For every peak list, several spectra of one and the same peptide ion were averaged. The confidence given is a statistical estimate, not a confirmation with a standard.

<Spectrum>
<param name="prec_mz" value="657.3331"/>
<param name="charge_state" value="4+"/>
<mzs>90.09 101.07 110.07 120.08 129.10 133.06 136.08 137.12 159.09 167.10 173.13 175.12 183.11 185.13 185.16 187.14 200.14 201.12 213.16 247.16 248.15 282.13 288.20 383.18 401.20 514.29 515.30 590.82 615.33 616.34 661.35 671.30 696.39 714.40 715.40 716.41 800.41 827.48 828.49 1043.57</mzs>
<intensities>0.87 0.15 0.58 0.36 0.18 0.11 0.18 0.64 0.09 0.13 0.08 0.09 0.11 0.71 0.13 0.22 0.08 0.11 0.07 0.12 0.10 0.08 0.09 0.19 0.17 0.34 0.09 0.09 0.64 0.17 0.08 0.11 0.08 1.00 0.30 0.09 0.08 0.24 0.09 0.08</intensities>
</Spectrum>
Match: K[+0.9840]QVSDGVAHIHASFNN[+0.9840]TIVTITDR[+0.9840] (unlikely); else K[+0.9840]QVSDGVAHIHASFN[+0.9840]NTIVTITDR[+0.9840] (unlikely); else K[+0.9840]QVSDGVAHIHASFN[+0.9840]N[+0.9840]TIVTITDR (unlikely)
Fragment annotation under the best match: 110.07: H immonium, 120.08: F immonium, 159.09: y1-NH3, 671.30: y18^3, 800.41: y7-H2O

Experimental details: Origin (species): Escherichia coli. Fragmentation was carried out by HCD. Fragment m/z values are accurate only to about 0.5.